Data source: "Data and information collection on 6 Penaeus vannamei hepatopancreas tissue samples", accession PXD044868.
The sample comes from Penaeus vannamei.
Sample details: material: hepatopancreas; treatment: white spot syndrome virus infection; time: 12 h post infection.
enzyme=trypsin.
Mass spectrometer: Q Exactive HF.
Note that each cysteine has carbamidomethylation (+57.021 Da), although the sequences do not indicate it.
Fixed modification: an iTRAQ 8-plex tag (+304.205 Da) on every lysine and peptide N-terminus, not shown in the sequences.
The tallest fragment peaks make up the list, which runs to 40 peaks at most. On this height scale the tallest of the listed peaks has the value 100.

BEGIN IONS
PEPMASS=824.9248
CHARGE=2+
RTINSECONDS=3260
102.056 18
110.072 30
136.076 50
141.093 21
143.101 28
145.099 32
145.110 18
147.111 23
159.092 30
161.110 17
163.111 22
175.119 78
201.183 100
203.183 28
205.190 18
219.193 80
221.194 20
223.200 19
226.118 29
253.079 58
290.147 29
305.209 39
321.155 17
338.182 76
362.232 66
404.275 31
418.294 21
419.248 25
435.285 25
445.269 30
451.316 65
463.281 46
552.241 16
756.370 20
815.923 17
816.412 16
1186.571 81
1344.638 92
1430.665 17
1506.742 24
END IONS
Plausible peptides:
#1 GTPFWAAFEYR (very high)
Mods: only the fixed ones; Monoisotopic mass: 1647.8352 Da; Intensity explained: 39%; Cleavages seen: 5 of 10; Precursor neutral mass: 1647.835 Da; Peptide ends: one end was not made by the enzyme
Matched peaks: 102.056 (immonium E); 136.076 (immonium Y); 159.092 (immonium W); 175.119 (y1); 321.155 (y2-NH3); 338.182 (y2); 362.232 (b1); 435.285 (a2); 445.269 (b2-H2O); 463.281 (b2); 756.370 (y6); 815.923 (p-H2O++); 816.412 (p-NH3++); 1186.571 (y9)